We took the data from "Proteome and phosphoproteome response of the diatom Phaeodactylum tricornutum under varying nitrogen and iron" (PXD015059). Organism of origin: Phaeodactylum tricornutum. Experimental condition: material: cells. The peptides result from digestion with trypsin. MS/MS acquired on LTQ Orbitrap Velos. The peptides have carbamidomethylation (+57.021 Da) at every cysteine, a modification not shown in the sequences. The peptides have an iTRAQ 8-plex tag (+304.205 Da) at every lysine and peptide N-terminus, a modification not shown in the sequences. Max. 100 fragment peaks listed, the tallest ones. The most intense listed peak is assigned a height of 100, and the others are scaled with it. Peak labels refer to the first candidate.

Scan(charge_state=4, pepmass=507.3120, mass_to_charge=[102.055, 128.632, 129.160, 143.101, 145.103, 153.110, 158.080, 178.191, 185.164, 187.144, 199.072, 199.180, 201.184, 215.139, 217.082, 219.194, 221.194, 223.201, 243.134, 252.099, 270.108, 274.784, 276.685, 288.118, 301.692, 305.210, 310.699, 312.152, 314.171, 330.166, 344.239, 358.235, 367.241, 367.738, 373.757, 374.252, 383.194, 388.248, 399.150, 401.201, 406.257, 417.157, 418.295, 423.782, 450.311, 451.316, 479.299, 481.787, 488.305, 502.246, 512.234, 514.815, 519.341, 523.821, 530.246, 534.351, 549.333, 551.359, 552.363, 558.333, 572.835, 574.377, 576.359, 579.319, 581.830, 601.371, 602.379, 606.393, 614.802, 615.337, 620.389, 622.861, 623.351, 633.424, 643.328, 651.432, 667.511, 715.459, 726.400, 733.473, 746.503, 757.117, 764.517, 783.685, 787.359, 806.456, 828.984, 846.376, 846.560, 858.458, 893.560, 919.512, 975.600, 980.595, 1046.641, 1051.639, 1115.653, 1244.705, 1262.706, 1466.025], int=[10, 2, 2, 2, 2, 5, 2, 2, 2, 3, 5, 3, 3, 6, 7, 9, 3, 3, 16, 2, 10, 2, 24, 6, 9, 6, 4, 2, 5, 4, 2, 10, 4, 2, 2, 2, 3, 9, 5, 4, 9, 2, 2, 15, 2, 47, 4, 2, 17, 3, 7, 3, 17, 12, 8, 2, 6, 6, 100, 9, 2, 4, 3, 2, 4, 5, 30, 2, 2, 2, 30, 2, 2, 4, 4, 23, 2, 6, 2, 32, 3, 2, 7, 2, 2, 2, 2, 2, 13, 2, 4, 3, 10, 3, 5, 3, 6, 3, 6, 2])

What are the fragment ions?
451.316 y1 +K, 552.363 y2 +T, 276.685 y2++, 651.432 y3 +V, 764.517 y4 +L, 893.560 y5 +E, 980.595 y6 +S, 1051.639 y7 +A, 406.257 b1 +T, 519.341 b2 +L, 620.389 b3 +T, 733.473 b4 +L, 846.560 b5 +L, 975.600 b6 +E, 1046.641 b7 +A, 1262.706 b9 +SE, 534.351 y2-H2O, 633.424 y3-H2O, 746.503 y4-H2O, 373.757 y4-H2O++, 374.252 y4-NH3++, 481.787 y6-H2O++, 581.830 y8-H2O++, 602.379 b3-H2O, 715.459 b4-H2O, 1115.653 b8-H2O, 1244.705 b9-H2O, 187.144 internal LT-CO, 199.072 internal SE-H2O, 215.139 internal LT, 217.082 internal SE, 243.134 internal LE, 270.108 internal EAS-H2O, 288.118 internal EAS, 312.152 internal SEL-H2O, 314.171 internal LEA, 330.166 internal SEL, 401.201 internal LEAS, 417.157 internal EASE, 102.055 imm(E), 305.210 intact tag

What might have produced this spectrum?
#1 TLTLLEASELVTK | 0.99

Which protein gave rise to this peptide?
Large ribosomal subunit protein bL12c (rpl12, A0T0C0), residues 14 to 26.

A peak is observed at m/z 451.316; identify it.
You are looking at y1 at m/z 451.316, which corresponds to the last residue (K), charge 1+.